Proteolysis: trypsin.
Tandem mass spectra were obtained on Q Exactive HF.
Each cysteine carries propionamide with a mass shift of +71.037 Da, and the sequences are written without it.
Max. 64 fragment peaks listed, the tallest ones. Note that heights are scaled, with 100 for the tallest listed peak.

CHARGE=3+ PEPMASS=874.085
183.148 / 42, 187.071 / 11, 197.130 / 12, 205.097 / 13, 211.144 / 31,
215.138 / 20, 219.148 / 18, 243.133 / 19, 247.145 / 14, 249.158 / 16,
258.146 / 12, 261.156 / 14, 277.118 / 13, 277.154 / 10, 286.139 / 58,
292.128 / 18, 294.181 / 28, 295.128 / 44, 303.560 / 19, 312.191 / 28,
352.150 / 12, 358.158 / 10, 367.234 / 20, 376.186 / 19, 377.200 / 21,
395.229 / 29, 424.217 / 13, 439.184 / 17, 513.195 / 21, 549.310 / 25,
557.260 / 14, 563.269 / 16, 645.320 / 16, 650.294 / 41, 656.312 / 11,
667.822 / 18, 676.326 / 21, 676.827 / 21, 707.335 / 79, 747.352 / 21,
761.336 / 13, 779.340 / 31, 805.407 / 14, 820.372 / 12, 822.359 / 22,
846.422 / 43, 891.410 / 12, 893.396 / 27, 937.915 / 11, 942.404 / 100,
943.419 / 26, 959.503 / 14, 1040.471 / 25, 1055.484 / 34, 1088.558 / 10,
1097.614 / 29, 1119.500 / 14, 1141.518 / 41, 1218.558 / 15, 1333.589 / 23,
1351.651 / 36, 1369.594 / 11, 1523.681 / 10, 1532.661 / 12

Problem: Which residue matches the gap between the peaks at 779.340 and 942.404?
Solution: gap=163.064; residue=tyrosine (Y); residue mass=163.063

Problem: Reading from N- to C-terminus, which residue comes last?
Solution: Lysine, written K.

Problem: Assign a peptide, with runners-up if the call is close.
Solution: VFEIEEVLEQADYLYESGETEK
ID confidence: 90%
Runners-up: -

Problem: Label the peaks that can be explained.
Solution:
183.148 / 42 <none>, 187.071 / 11 <none>, 197.130 / 12 <none>, 205.097 / 13 <none>, 211.144 / 31 <none>,
215.138 / 20 <none>, 219.148 / 18 <a2>, 243.133 / 19 <none>, 247.145 / 14 <b2>, 249.158 / 16 <none>,
258.146 / 12 <y2-H2O>, 261.156 / 14 <none>, 277.118 / 13 <none>, 277.154 / 10 <none>, 286.139 / 58 <none>,
292.128 / 18 <none>, 294.181 / 28 <none>, 295.128 / 44 <none>, 303.560 / 19 <none>, 312.191 / 28 <none>,
352.150 / 12 <none>, 358.158 / 10 <int. EEV>, 367.234 / 20 <none>, 376.186 / 19 <b3>, 377.200 / 21 <y3>,
395.229 / 29 <none>, 424.217 / 13 <none>, 439.184 / 17 <none>, 513.195 / 21 <none>, 549.310 / 25 <none>,
557.260 / 14 <none>, 563.269 / 16 <y5>, 645.320 / 16 <none>, 650.294 / 41 <y6>, 656.312 / 11 <none>,
667.822 / 18 <none>, 676.326 / 21 <none>, 676.827 / 21 <none>, 707.335 / 79 <none>, 747.352 / 21 <b6>,
761.336 / 13 <y7-H2O>, 779.340 / 31 <y7>, 805.407 / 14 <none>, 820.372 / 12 <none>, 822.359 / 22 <y14-H2O 2+>,
846.422 / 43 <b7>, 891.410 / 12 <none>, 893.396 / 27 <none>, 937.915 / 11 <none>, 942.404 / 100 <y8>,
943.419 / 26 <none>, 959.503 / 14 <b8>, 1040.471 / 25 <none>, 1055.484 / 34 <y9>, 1088.558 / 10 <b9>,
1097.614 / 29 <none>, 1119.500 / 14 <none>, 1141.518 / 41 <none>, 1218.558 / 15 <y10>, 1333.589 / 23 <y11>,
1351.651 / 36 <none>, 1369.594 / 11 <none>, 1523.681 / 10 <none>, 1532.661 / 12 <y13>

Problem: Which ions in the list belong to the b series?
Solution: b2, b3, b6, b7, b8 and b9.

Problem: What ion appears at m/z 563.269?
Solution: You are looking at y5 at m/z 563.269, which corresponds to the last 5 residues (GETEK), charge 1+.